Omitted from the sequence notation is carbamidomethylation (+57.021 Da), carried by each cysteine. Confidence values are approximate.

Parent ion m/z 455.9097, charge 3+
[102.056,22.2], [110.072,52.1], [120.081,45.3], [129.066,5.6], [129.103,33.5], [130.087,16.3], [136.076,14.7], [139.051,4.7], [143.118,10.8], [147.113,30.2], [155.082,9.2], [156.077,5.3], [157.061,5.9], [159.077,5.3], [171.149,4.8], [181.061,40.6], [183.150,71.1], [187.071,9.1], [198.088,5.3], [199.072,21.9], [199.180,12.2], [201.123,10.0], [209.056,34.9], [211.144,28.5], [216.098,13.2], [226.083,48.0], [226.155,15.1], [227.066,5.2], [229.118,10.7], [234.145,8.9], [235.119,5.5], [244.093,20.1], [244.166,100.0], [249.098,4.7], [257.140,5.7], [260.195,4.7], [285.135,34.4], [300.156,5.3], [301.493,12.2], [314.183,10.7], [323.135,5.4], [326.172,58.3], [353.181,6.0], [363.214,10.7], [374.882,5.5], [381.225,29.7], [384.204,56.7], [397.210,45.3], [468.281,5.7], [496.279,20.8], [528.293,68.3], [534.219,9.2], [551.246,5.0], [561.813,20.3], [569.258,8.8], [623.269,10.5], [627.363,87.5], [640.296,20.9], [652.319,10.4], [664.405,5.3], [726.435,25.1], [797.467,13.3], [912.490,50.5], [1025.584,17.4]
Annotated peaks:
- y2, 244.166
- y5, 627.363
- int. PL-CO, 183.150
- y4, 528.293
- int. PLD, 326.172
- int. VFH, 384.204
- H immonium, 110.072
- y8, 912.490
- b2-H2O, 226.083
- F immonium, 120.081
- int. PLDA, 397.210
- int. FH, 285.135
- y1-H2O, 129.103
- y1, 147.113
- y3, 381.225
- int. PL, 211.144
- y6, 726.435
- a1, 102.056
- b6, 640.296
- int. PLDAV, 496.279
- y10(2+), 561.813
- b2, 244.093
- y9, 1025.584
- y1-NH3, 130.087
- y2-H2O, 226.155
- y7, 797.467
- a2, 216.098
- y5(2+), 314.183
- int. LD, 229.118
- y3-H2O, 363.214
- b6-NH3, 623.269
- int. LD-CO, 201.123
- int. DA, 187.071
- b5, 569.258
- int. FH-CO, 257.140
- y10(3+), 374.882
- int. HP, 235.119
- b3-H2O, 323.135
- int. LDA, 300.156
- int. DA-CO, 159.077
- b2-NH3, 227.066
- b5-H2O, 551.246
Assignment: ENPLDAVVFHPK [very strong, 99%]
Elemental formula: C63H96N16O18
Bond coverage: 10 of 11
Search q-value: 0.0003
From protein: Porphobilinogen deaminase (HMBS, A0A8V0ZS97)

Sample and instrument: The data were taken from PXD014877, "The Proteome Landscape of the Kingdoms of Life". Sample details: organism: Gallus gallus; fraction: high-pH fraction 7. The digesting enzyme was trypsin. Acquired on Q Exactive with HCD.